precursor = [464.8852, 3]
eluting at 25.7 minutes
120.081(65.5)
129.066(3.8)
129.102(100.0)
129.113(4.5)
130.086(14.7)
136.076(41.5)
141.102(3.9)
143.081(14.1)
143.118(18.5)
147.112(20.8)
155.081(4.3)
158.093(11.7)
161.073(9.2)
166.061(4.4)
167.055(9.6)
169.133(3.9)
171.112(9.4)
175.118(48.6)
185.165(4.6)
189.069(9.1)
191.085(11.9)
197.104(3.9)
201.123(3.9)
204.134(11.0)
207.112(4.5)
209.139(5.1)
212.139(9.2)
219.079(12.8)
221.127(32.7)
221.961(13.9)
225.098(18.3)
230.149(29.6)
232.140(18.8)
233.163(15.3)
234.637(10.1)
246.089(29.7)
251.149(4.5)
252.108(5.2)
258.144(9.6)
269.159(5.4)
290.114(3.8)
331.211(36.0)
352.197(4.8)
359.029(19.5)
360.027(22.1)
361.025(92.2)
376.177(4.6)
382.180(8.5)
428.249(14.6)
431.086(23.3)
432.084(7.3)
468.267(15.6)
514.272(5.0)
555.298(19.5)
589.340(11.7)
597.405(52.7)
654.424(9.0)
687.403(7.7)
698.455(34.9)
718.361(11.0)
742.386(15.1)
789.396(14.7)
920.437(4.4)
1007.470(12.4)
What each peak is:
* 120.081 = imm. F
* 129.113 = imm. R
* 136.076 = imm. Y
* 158.093 = y1-NH3
* 175.118 = y1
* 221.127 = a2
* 232.140 = y2
* 234.637 = y4++
* 290.114 = int. SMA
* 331.211 = y3
* 382.180 = y10+++
* 468.267 = y4
* 555.298 = y5
* 718.361 = y6
* 789.396 = y7
* 920.437 = y8
* 1007.470 = y9
ID: TFHSMAYSHVGR
Chance of being right: 99%
Not ruled out: n/a
Modifications: none
Molecular formula: C61H89N19O17S
Monoisotopic mass: 1391.6405 Da
Precursor mass error: -4.8 ppm
Precursor neutral mass: 1391.634 Da
Residues whose order the peaks leave open: T1-F2

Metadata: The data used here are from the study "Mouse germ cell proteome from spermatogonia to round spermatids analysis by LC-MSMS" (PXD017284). This one is from Mus musculus. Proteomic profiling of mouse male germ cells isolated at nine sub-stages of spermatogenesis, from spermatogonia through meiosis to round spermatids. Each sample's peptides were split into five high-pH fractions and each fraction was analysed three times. Recorded for this sample: material: male germ cells; fraction: fraction 5. Peptides were produced with trypsin as the protease. Instrument: Q Exactive HF (fragmentation by HCD).